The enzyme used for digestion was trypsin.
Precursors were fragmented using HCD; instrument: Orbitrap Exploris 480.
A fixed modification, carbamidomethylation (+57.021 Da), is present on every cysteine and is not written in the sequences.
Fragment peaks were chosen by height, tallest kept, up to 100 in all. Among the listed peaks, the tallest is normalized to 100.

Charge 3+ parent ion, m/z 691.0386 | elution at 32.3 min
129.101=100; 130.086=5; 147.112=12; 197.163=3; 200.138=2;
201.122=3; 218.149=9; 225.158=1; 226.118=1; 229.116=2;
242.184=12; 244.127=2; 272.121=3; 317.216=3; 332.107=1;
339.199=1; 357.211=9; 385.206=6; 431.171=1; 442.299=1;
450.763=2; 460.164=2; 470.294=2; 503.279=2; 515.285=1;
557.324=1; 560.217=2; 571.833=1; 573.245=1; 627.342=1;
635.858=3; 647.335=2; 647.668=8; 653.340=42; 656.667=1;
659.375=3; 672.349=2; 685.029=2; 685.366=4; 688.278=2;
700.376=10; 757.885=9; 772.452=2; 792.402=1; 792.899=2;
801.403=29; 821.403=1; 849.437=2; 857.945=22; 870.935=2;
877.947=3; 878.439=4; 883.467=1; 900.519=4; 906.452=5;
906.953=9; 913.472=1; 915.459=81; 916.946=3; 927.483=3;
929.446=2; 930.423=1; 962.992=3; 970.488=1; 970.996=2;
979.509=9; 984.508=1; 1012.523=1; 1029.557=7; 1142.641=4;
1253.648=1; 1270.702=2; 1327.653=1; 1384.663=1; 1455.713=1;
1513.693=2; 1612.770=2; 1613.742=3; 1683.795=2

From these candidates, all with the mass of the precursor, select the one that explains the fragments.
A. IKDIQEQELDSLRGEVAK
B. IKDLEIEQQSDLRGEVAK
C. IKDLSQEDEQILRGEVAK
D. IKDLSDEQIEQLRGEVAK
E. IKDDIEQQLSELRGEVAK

D = IKDLSDEQIEQLRGEVAK.

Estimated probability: 0.99
Matched peaks: y1-H2O at 129.10; y1-NH3 at 130.09; y1 at 147.11; y2-H2O at 200.14; y2-NH3 at 201.12; y2 at 218.15; b2-NH3 at 225.16; int DL at 229.12; b2 at 242.18; int KD at 244.13; y3 at 317.22; int SDE at 332.11; b3-H2O at 339.20; b3 at 357.21; int DLSD at 431.17; a4 at 442.30; y8++ at 450.76; int SDEQ at 460.16; b4 at 470.29; y5 at 503.28; y9++ at 515.29; b5 at 557.32; y10++ at 571.83; y11-NH3++ at 627.34; y11++ at 635.86; y17+++ at 653.34; y6 at 659.38; b6 at 672.35; prec-H2O+++ at 685.03; prec-NH3+++ at 685.37; y12++ at 700.38; y13++ at 757.89; y14-H2O++ at 792.40; y14-NH3++ at 792.90; y15-NH3++ at 849.44; y15++ at 857.95; b15++ at 877.95; y8 at 900.52; y16-H2O++ at 906.45; y16-NH3++ at 906.95; y16++ at 915.46; b16++ at 927.48; b8 at 929.45; b17++ at 962.99; y17-NH3++ at 971.00; y17++ at 979.51; y9-NH3 at 1012.52; y9 at 1029.56; y10 at 1142.64; y11 at 1270.70